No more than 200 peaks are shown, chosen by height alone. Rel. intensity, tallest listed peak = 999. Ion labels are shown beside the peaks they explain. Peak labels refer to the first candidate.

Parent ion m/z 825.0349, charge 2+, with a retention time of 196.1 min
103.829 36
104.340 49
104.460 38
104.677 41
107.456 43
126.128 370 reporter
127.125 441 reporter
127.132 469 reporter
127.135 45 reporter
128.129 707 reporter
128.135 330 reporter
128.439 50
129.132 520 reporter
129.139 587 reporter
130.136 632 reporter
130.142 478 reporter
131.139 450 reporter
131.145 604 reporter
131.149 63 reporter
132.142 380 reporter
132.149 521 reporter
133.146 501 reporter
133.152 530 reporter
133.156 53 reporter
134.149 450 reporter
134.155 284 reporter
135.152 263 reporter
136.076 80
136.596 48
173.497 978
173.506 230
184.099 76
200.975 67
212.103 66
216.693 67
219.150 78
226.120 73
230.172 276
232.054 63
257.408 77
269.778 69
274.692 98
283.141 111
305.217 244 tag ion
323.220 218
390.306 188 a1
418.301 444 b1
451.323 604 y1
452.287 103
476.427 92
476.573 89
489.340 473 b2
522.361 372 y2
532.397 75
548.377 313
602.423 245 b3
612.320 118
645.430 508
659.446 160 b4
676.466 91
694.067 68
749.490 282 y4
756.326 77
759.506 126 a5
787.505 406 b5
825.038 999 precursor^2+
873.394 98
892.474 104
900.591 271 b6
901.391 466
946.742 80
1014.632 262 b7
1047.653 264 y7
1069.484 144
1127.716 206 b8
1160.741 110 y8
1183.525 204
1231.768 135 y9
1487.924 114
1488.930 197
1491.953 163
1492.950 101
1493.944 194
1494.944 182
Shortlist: {"[+304.2071]-LALGQINIAK[+304.2071]": 0.99}
Modifications: a TMTpro tag on the N-terminus and a TMTpro tag on K10
Molecular formula: C63[13C]14H135N15[15N]4O19
Precursor mass error: +1.2 ppm
From protein: GTP-binding protein 4 (Gtpbp4, Q99ME9)
Taxon: Mus musculus
Neutral mass: 1648.055 Da
Further peaks fit a co-eluting peptide: [+304.2071]-FC[+57.0215]C[+57.0215]EPAGGLTSLTEPPK[+304.2071] [z=3] - y2 548.377, b2 612.320, y3 645.430, b4 901.391, b6 1069.484, b8 1183.525

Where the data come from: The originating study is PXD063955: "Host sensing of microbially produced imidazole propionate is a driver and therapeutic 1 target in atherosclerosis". Taxonomy: Mus musculus. The proteins were cleaved with trypsin. The peptide ions were fragmented by HCD; the mass spectrometer was Orbitrap Fusion.